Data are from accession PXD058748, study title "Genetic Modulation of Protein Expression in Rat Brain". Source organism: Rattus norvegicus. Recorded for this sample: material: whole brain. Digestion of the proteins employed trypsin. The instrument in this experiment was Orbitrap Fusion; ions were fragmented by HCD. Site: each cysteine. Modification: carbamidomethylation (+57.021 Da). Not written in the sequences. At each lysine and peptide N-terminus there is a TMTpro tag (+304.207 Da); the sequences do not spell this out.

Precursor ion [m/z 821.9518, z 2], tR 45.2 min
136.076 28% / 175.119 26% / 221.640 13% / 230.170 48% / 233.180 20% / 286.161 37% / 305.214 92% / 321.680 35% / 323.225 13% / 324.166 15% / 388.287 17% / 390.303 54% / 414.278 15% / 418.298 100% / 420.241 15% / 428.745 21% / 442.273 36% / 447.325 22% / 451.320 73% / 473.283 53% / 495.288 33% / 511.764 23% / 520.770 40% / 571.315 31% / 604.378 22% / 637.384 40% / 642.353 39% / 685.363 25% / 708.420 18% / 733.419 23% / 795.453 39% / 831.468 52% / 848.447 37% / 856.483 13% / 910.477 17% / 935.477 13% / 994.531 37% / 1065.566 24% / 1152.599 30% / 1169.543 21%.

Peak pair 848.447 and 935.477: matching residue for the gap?
Measured gap 87.030 versus residue mass 87.032: a match to serine (S).

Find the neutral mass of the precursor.
By the relation M = (m/z − 1.00728) × 2, M is 1641.889 Da.

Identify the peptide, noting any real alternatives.
LWEDSAGEK
Certainty: 0.99

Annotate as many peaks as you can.
m/z 451.32: y1
m/z 637.38: y3
m/z 708.42: y4
m/z 795.45: y5
m/z 910.48: y6
m/z 418.30: b1
m/z 604.38: b2
m/z 733.42: b3
m/z 848.45: b4
m/z 935.48: b5
m/z 390.30: a1
m/z 305.21: tag ion

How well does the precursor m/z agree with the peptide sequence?
Computed m/z 821.9502, giving +1.9 ppm error.

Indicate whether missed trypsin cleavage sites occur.
Missed cleavages: none.

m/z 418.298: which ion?
Ion b1 is the peak at m/z 418.298: the first residue (L), charge 1+.

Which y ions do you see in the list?
y1, y3, y4, y5 and y6.